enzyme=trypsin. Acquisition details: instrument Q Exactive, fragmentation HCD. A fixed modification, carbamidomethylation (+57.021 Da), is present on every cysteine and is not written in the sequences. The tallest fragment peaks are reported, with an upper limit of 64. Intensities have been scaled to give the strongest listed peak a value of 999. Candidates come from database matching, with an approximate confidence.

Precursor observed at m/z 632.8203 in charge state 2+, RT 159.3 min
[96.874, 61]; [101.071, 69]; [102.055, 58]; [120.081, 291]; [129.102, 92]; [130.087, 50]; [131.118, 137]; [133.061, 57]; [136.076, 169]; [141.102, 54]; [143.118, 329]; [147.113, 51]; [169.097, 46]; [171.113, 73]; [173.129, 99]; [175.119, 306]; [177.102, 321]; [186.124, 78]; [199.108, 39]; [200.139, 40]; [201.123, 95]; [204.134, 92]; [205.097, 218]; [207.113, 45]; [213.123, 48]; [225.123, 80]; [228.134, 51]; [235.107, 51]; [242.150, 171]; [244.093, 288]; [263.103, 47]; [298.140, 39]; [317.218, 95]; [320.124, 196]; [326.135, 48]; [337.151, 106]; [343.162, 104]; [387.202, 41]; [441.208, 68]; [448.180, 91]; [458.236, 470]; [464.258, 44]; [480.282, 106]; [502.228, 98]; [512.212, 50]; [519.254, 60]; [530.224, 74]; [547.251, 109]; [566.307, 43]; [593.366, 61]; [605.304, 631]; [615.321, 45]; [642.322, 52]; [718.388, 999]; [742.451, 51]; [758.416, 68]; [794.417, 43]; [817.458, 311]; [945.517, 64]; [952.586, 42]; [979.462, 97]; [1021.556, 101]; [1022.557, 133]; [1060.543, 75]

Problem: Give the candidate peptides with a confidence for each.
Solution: GFDQVIFPADR
Estimated confidence: firm

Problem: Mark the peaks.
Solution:
Imm-Q	101.071
Imm-F	120.081
internal PA-CO	141.102
internal PA	169.097
y1	175.119
a2	177.102
internal QV-CO	200.139
b2	205.097
internal QV	228.134
internal FD-CO	235.107
internal DQ	244.093
internal FD	263.103
b3	320.124
internal DQV	343.162
y4-NH3	441.208
b4	448.180
y4	458.236
y8-H2O++	464.258
a5	519.254
b5-NH3	530.224
b5	547.251
y5	605.304
b6-H2O	642.322
y6	718.388
y7	817.458
y8	945.517
y9	1060.543